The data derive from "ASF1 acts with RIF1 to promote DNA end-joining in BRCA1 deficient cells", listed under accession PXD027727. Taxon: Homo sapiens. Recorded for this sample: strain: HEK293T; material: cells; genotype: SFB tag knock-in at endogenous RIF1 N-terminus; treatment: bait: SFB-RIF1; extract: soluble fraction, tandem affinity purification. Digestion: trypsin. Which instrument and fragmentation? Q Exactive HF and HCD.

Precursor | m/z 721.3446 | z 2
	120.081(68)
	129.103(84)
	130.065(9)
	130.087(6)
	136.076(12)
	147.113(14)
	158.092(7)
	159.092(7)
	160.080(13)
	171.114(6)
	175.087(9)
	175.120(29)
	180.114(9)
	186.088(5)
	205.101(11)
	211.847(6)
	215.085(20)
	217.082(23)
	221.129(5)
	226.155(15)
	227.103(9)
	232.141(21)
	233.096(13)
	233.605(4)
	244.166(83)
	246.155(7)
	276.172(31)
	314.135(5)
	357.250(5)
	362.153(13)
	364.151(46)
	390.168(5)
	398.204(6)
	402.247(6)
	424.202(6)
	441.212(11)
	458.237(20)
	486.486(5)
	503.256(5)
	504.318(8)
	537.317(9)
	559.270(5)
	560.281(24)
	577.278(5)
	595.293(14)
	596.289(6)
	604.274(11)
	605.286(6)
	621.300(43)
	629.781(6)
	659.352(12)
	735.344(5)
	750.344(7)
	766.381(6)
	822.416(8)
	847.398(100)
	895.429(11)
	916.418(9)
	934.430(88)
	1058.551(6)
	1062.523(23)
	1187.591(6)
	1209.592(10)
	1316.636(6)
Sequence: MTFKSPEYPEGR (very high, 99%)
Precursor mass error: +2.7 ppm; Matched intensity: 55%; Cleavages seen: 9 of 11; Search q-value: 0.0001
Ions assigned:
* 120.081 = F immonium
* 136.076 = Y immonium
* 158.092 = y1-NH3
* 175.120 = y1
* 205.101 = a2
* 215.085 = b2-H2O
* 227.103 = int. PE
* 232.141 = y2
* 233.096 = b2
* 276.172 = int. FK
* 314.135 = int. SPE
* 362.153 = b3-H2O
* 390.168 = int. PEY
* 424.202 = y7²⁺
* 441.212 = y4-NH3
* 458.237 = y4
* 577.278 = b5-H2O
* 595.293 = b5
* 596.289 = y10-H2O²⁺
* 604.274 = y5-NH3
* 621.300 = y5
* 750.344 = y6
* 847.398 = y7
* 916.418 = y8-H2O
* 934.430 = y8
* 1062.523 = y9
* 1209.592 = y10